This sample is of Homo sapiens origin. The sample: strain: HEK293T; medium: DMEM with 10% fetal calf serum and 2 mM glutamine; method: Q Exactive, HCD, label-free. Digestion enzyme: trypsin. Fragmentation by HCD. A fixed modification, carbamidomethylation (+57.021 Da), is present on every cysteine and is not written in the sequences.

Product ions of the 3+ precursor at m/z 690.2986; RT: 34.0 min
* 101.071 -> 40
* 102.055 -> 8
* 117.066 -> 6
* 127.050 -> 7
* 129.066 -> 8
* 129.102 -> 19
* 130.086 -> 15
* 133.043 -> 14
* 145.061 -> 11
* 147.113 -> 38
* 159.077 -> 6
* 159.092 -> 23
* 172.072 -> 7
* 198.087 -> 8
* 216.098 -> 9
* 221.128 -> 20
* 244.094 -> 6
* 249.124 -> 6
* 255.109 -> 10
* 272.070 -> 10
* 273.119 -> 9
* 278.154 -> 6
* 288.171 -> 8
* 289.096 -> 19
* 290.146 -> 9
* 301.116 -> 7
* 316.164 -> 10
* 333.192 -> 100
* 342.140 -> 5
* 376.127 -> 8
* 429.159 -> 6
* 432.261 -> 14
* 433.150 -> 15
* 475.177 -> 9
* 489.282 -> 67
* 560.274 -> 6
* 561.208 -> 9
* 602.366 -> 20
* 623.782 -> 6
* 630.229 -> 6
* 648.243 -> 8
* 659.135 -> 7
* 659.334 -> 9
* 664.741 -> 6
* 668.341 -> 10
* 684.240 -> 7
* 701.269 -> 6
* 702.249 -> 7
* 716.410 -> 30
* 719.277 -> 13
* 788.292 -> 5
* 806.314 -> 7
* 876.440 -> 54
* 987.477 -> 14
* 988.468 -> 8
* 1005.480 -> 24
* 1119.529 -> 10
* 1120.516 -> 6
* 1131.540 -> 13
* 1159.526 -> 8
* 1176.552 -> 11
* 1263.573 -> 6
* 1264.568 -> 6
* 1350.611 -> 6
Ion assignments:
| m/z | ion |
|---|---|
| 147.113 | y1 +K |
| 333.192 | y2 +W |
| 432.261 | y3 +V |
| 489.282 | y4 +G |
| 602.366 | y5 +L |
| 716.410 | y6 +N |
| 876.440 | y7 +C |
| 1005.480 | y8 +E |
| 1119.529 | y9 +N |
| 1176.552 | y10 +G |
| 1263.573 | y11 +S |
| 1350.611 | y12 +S |
| 145.061 | b2 +GS |
| 273.119 | b3 +Q |
| 433.150 | b4 +C |
| 561.208 | b5 +Q |
| 648.243 | b6 +S |
| 719.277 | b7 +A |
| 806.314 | b8 +S |
| 129.102 | y1-H2O |
| 130.086 | y1-NH3 |
| 316.164 | y2-NH3 |
| 987.477 | y8-H2O |
| 1159.526 | y10-NH3 |
| 623.782 | y11-NH3²⁺ |
| 127.050 | b2-H2O |
| 255.109 | b3-H2O |
| 630.229 | b6-H2O |
| 701.269 | b7-H2O |
| 702.249 | b7-NH3 |
| 788.292 | b8-H2O |
| 117.066 | a2 |
| 159.077 | int SA |
| 172.072 | int GN |
| 198.087 | int SQ-H2O |
| 216.098 | int SQ |
| 244.094 | int NE |
| 289.096 | int QC |
| 301.116 | int GNE |
| 376.127 | int SQC |
| 101.071 | Q immonium |
| 102.055 | E immonium |
| 133.043 | C(cam) immonium |
| 159.092 | W immonium |
| 1264.568 | y11+i |
Putative peptide: GSQCQSASSGNECNLGVWK, near certain
Calculated monoisotopic mass: 2067.8738 Da; Precursor mass error: +0.1 ppm; Source protein: Trinucleotide repeat-containing gene 6B protein (TNRC6B, Q9UPQ9); Protein positions: 242-260; Taxon: Homo sapiens; Order taken from the database: G1-S2